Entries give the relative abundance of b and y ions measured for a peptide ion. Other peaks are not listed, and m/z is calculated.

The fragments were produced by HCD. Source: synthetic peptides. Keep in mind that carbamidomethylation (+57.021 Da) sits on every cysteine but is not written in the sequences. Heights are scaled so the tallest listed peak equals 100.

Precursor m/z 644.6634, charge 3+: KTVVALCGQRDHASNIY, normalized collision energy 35
1320.575  10 y11
1160.544  13 y10
902.444  10 y16^2
819.412  100 b15^2
802.386  15 y14^2
762.391  21 b14^2
752.852  10 y13^2
718.875  31 b13^2
683.356  46 b12^2
614.827  18 b11^2
612.408  13 b6
499.324  18 b5
428.287  13 b4
410.185  8 y7^2
329.218  18 b3
295.165  23 y2
230.150  23 b2
182.081  51 y1

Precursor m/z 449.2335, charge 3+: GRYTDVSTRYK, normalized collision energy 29
868.452  2 y7
779.368  1 b7
753.425  5 y6
692.336  11 b6
654.357  66 y5
600.294  3 b10^2
593.268  100 b5
567.325  21 y4
566.785  1 y9^2
518.762  6 b9^2
478.241  5 b4
466.277  3 y3
390.188  1 b7^2
377.216  21 y6^2
346.672  1 b6^2
327.682  13 y5^2
310.176  1 y2
297.138  4 b5^2
284.166  2 y4^2
214.130  3 b2
147.113  3 y1

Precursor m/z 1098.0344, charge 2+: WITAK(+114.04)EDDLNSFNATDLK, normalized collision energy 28
1895.898  14 y16
1794.850  16 y15
1723.813  26 y14
1481.675  76 y13
1352.633  60 y12
1300.617  14 b10
1237.606  34 y11
1122.579  36 y10
1009.495  34 y9
958.463  14 b7
948.453  100 y16^2
897.929  40 y15^2
862.410  49 y14^2
843.436  18 b6
808.420  16 y7
714.393  33 b5
661.352  38 y6
547.309  18 y5
476.271  31 y4
401.218  25 b3
375.224  19 y3
300.171  27 b2
260.197  40 y2

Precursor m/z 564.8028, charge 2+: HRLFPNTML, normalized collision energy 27
997.504  16 b8
866.463  61 b7
765.415  15 b6
575.286  25 y5
554.320  43 b4
499.255  35 b8^2
433.735  100 b7^2
383.211  19 b6^2
263.142  12 y2
132.102  22 y1

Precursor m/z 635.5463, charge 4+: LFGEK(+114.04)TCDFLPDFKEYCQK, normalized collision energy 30
1214.551  43 y9
1213.543  4 y18^2
1212.535  5 b9
1117.498  6 y8
1065.467  9 b8
1046.977  4 y15^2
1002.471  10 y7
925.908  29 y14^2
875.384  25 y13^2
855.403  9 y6
809.365  26 y18^3
795.369  19 y12^2
760.342  25 y17^3
741.335  8 y16^3
737.855  15 y11^2
727.308  18 y5
698.320  16 y15^3
689.362  3 b5
664.321  17 y10^2
607.779  100 y9^2
606.771  3 b9^2
598.265  10 y4
583.925  2 y13^3
559.253  3 y8^2
533.237  2 b8^2
501.739  38 y7^2
447.224  2 b4
435.202  6 y3
428.205  5 y6^2
405.522  3 y9^3
318.181  3 b3
275.171  2 y2
261.160  25 b2
147.113  6 y1